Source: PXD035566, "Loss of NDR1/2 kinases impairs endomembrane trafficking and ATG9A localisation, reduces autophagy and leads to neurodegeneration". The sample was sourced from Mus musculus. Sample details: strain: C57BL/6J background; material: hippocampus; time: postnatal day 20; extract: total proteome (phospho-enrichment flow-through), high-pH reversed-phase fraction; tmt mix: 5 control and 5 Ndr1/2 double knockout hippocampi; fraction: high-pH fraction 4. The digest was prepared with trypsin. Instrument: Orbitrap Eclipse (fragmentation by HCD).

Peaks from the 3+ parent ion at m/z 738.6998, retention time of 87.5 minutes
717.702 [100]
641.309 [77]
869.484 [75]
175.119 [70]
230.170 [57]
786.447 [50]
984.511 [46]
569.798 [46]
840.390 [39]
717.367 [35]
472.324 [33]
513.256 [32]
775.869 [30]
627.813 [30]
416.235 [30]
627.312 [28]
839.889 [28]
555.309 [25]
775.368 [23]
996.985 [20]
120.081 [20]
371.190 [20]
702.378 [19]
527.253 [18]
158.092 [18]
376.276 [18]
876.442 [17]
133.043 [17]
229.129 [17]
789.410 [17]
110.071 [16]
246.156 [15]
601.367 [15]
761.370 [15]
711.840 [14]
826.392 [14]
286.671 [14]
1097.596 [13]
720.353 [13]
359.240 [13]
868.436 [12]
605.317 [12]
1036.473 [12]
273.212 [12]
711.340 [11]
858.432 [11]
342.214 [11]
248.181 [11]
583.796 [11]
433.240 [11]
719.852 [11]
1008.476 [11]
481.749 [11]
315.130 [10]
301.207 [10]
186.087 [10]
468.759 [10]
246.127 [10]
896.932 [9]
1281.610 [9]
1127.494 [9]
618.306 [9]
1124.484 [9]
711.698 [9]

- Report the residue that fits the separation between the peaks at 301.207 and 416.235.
  Observed difference: 115.028. Matching residue: aspartate (D). Residue mass: 115.027.

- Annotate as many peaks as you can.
  175.119 (y1); 246.156 (y2); 359.240 (y3); 472.324 (y4); 601.367 (y5); 786.447 (y7); 301.207 (b1); 416.235 (b2); 286.671 (b3(2+)); 527.253 (b7(2+)); 583.796 (b8(2+)); 1281.610 (b9); 641.309 (b9(2+)); 158.092 (y1-17); 229.129 (y2-17); 342.214 (y3-17); 869.484 (y8-64); 984.511 (y9-64); 1097.596 (y10-64); 555.309 (b3-17); 702.378 (b4-17); 789.410 (b5-17); 876.442 (b6-17); 1036.473 (b7-17); 273.212 (a1); 717.367 (parent-64(3+)); 315.130 (int GQE); 371.190 (int QEL); 120.081 (immonium F); 133.043 (immonium C(cam)); 230.170 (whole tag)

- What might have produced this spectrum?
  {"(tmt)-ADRFSSC(cam)IDM(ox)GQELLAR": 0.99}

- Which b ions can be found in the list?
  b1, b2, b3, b7, b8 and b9.

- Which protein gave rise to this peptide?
  Spectrin beta chain (Sptbn2, Q68FG2), residues 1960 to 1976.

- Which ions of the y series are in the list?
  y1, y2, y3, y4, y5 and y7.

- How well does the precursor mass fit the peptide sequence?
  That is an error of +0.2 ppm, since the calculated m/z is 738.6997.